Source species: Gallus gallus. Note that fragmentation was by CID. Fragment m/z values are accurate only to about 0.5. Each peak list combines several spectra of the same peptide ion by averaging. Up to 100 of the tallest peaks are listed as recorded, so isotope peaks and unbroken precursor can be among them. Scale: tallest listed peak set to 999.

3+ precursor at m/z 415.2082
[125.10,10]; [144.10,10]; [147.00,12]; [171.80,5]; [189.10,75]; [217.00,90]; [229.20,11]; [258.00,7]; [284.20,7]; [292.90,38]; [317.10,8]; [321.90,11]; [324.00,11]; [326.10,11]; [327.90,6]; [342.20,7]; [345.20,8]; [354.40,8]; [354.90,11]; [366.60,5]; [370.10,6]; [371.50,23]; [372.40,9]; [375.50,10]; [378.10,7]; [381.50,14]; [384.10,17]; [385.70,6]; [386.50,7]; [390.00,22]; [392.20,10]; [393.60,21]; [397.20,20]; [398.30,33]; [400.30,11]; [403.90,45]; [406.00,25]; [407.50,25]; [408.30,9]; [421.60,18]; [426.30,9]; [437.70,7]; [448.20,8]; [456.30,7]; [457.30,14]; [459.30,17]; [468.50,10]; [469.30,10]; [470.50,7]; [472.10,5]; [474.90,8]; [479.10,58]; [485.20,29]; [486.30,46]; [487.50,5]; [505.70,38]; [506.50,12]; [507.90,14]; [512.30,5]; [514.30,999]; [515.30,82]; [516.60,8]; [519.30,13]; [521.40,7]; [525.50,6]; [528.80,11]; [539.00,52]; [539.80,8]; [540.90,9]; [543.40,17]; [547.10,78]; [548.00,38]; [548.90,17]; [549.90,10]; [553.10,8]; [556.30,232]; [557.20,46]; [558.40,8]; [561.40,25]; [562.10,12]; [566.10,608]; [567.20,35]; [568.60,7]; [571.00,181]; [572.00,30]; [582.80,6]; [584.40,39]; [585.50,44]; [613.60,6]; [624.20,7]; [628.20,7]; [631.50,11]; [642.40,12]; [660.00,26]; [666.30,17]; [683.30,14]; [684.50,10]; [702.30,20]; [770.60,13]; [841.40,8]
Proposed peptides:
#1 LCADASVVNSHK: 99%
Elemental formula: C51H86N16O18S; Share of listed intensity explained: 49%; Backbone bonds with an ion: 4 of 11; Protein match: Vitellogenin-3 (Fragments) (VTG3, Q91025); Position in protein: 287-298; Residues whose order the peaks leave open: A3-V7, N9-K12
Explained peaks:
189.10 a2
217.00 b2
485.20 y4
514.30 y10²⁺
566.10 y11²⁺
584.40 y5